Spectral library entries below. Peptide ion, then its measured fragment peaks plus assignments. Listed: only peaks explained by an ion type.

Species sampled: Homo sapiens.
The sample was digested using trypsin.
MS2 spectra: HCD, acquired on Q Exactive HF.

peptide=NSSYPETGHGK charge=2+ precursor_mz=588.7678
129.102 41 y1-H2O
130.086 11 y1-NH3
136.076 36 immonium Y
147.113 24 y1
174.088 21 a2
202.082 59 b2
271.105 29 b3-H2O
289.115 9 b3
363.183 21 y7++
499.264 17 y5
522.234 10 internal-PETGH
579.252 8 internal-PETGHG
707.348 11 y7-H2O
725.358 100 y7
888.423 18 y8
975.460 11 y9
Conf.: secure, 99%

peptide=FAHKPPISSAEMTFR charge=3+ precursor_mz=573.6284
120.081 100 immonium F
159.077 8 internal-SA
173.129 9 internal-IS-CO
175.119 45 y1
183.149 10 internal-PI-CO
191.118 23 a2
201.087 7 internal-AE
201.124 13 internal-IS
209.104 9 internal-AH
211.144 16 internal-PI
219.113 11 b2
266.161 12 internal-HK
322.189 7 y2
339.690 12 b6++
356.173 15 b3
423.234 18 y3
554.276 26 y4
618.308 17 y11++
665.309 8 y5-H2O
683.317 28 y5
754.355 28 y6
841.386 26 y7
910.407 8 y8-H2O
928.418 63 y8
1235.611 15 y11
Conf.: secure, 99%

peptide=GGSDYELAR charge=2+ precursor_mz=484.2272
136.076 44 immonium Y
158.092 19 y1-NH3
175.119 100 y1
246.155 12 y2
299.099 13 b4-H2O
359.239 19 y3
488.281 33 y4
651.345 47 y5
766.372 21 y6
Conf.: secure, 99%